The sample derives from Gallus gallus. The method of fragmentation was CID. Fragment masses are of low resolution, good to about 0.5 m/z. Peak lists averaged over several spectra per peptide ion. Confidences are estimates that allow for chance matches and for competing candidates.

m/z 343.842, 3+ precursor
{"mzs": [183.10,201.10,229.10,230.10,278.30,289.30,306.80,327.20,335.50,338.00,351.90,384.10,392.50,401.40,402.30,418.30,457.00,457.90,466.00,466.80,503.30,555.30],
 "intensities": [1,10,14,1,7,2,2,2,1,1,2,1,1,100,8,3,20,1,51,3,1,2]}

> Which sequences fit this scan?
VEVFHENR
Conf.: 99%
Lower-ranked matches: nothing close

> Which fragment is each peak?
401.40 y6^2
466.00 y7^2
457.00 y7-18^2
229.10 b2
201.10 a2
278.30 y4^2
418.30 y3
555.30 y4

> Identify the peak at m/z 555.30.
That peak, m/z 555.30, is y4: the last 4 residues (HENR), charge 1+.

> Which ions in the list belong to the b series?
b2.